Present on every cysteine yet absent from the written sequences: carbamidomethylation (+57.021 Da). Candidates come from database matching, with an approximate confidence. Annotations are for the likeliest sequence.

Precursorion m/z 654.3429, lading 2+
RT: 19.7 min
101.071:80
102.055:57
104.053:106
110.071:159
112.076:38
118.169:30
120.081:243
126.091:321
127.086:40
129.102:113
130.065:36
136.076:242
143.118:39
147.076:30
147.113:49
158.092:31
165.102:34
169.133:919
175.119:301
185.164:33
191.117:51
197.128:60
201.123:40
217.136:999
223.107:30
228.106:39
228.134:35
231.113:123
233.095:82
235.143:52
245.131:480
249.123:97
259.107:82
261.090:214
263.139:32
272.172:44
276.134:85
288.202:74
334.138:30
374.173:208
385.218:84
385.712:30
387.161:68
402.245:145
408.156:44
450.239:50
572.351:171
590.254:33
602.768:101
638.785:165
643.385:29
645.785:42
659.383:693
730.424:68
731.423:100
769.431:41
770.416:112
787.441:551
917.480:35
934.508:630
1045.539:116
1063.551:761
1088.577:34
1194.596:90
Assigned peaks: a2 = 217.136; y8 = 1063.551; y5 = 659.383; y7 = 934.508; y6 = 787.441; b2 = 245.131; Imm-K(ac)-NH3 = 126.091; y1 = 175.119; Imm-F = 120.081; int ME = 261.090; b3 = 374.173; y4 = 572.351; y3 = 402.245; y8-H2O = 1045.539; y6-NH3 = 770.416; Imm-M = 104.053; y9 = 1194.596; int FQ = 276.134; y3-NH3 = 385.218; int ME-CO = 233.095; Imm-Q = 101.071; y2 = 288.202; Imm-E = 102.055; int MEF = 408.156; y6-H2O = 769.431; Imm-K(ac) = 143.118; int NI = 228.134; y7-NH3 = 917.480; y1-NH3 = 158.092; y6-NH3²⁺ = 385.712
Suggested sequence: LMEFQSK[Acetyl]NIR
Probability: 0.99
Modifications: acetylation on K7
Theoretical neutral mass: 1306.6704 Da
Error: +0.7 ppm
Explained intensity: 69%
Species: Streptomyces coelicolor
Precursor neutral mass: 1306.671 Da

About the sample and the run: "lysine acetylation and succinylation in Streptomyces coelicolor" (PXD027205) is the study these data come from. The sample was prepared from Streptomyces coelicolor. The sample: strain: M145; material: mycelium cells; medium: TSB with 50 mM glucose; time: log phase, 2 days. Digestion: trypsin. Instrument: Q Exactive HF-X (fragmentation by HCD).